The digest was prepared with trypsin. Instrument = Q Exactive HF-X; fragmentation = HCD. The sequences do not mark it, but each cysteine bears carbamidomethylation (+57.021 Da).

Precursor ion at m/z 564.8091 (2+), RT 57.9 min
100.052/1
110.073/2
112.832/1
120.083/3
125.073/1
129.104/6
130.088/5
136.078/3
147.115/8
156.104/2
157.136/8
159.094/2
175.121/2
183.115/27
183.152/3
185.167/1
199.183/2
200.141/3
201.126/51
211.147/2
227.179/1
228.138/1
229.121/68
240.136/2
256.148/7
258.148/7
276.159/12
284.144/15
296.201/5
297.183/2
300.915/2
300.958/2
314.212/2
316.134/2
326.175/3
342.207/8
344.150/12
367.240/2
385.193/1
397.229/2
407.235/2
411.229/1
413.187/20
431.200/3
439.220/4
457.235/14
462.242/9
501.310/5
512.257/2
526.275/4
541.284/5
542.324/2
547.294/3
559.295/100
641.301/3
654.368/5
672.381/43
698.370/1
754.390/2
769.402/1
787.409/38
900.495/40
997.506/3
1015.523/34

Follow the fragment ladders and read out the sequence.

Precursor (2+) at m/z 564.8091: neutral mass 1127.604 Da.

The y series goes from the C-terminus, and its starting value is water plus a proton (19.018):
y1 147.115: +128.097 = K
y2 276.159: +129.044 = E
y3 462.242: +186.083 = W
y4 559.295: +97.053 = P
y5 672.381: +113.086 = L/I
y6 787.409: +115.028 = D
y7 900.495: +113.086 = L/I
y8 1015.523: +115.028 = D
What is left from the last y ion to MH+: 113.09 = L/I

From the N-terminus, the b series, with one proton (1.007) as its origin:
b2 229.121: +228.114 = a gap consistent with D + L/I, or E + V
b3 342.207: +113.086 = L/I
b4 457.235: +115.028 = D

Match = LDLDLPWEK, mass (calc.) = 1127.586 Da. Note that the steps do not separate L from I.

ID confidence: 99%
Peak annotations: 129.104 (y1-H2O+) | 130.088 (y1-NH3+) | 147.115 (y1+) | 159.094 (imm. W) | 183.152 (internal-LP-CO) | 201.126 (a2+) | 211.147 (internal-LP) | 229.121 (b2+) | 256.148 (internal-PW-CO) | 258.148 (y2-H2O+) | 276.159 (y2+) | 284.144 (internal-PW) | 314.212 (a3+) | 316.134 (internal-WE) | 326.175 (internal-DLP) | 342.207 (b3+) | 344.150 (internal-DLD) | 397.229 (internal-LPW) | 413.187 (internal-PWE) | 439.220 (b4-H2O+) | 457.235 (b4+) | 462.242 (y3+) | 512.257 (internal-DLPW) | 526.275 (internal-LPWE) | 541.284 (y4-H2O+) | 559.295 (y4+) | 654.368 (y5-H2O+) | 672.381 (y5+) | 769.402 (y6-H2O+) | 787.409 (y6+) | 900.495 (y7+) | 997.506 (y8-H2O+) | 1015.523 (y8+)